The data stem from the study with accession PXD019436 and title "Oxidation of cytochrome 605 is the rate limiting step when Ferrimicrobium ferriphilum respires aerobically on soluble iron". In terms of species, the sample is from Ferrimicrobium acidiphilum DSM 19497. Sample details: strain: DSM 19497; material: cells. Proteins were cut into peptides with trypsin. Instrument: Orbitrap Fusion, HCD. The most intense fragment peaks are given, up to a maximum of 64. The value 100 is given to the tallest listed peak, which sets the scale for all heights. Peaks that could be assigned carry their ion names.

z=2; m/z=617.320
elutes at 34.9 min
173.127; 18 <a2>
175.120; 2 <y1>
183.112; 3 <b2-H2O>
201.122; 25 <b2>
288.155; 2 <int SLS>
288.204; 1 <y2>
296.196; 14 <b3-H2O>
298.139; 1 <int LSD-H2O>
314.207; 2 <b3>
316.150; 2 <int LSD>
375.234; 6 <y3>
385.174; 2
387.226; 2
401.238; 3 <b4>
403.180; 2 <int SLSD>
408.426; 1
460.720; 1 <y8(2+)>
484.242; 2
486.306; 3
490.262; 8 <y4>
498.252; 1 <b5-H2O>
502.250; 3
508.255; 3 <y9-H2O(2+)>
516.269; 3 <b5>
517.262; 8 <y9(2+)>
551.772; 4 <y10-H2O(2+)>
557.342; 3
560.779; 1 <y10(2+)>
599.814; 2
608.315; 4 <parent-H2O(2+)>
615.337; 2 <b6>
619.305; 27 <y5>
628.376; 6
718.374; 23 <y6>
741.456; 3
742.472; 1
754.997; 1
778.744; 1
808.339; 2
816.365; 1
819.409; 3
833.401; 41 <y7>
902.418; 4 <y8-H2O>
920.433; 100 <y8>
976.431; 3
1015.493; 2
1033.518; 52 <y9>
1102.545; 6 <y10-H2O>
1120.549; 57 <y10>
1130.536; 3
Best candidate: ISLSDVEDSIR
Chance of being right: 0.99
Mods: none
Formula: C51H88N14O21
Calculated mass: 1232.6248 Da
Intensity explained: 91%
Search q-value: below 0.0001
Order not shown by the fragments: none